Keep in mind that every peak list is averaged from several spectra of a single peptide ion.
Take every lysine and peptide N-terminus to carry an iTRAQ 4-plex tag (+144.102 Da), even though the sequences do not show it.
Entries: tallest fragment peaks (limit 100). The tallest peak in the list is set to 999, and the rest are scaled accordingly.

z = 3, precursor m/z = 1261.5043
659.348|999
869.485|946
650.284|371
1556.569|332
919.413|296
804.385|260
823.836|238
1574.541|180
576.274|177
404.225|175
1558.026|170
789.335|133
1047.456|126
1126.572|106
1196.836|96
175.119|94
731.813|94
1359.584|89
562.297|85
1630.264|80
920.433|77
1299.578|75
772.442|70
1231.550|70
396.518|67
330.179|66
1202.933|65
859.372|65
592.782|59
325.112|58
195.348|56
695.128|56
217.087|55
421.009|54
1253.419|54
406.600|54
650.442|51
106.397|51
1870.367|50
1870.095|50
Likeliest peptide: SQSELDDQHDYDS(+79.97)VAS(+79.97)DEDTDQEPLPSAGATR - 0.50; alternatively SQSELDDQHDYDS(+79.97)VASDEDT(+79.97)DQEPLPSAGATR - 0.45; alternatively SQSELDDQHDYDSVAS(+79.97)DEDT(+79.97)DQEPLPSAGATR - 0.05
Localization is not certain.
From protein: ARF GTPase-activating protein GIT1 (Git1, Q68FF6)
Marked peaks, assuming the first: 175.119: y1, 404.225: y4, 562.297: y6, 659.348: y7, 330.179: y7^2, 772.442: y8, 869.485: y9, 1126.572: y11, 576.274: b4, 804.385: b6, 919.413: b7, 1047.456: b8, 1299.578: b10, 650.284: b10^2, 731.813: b11^2, 789.335: b12^2, 823.836: b13-98^2

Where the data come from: The sample was taken from Mus musculus. Fragmentation = HCD.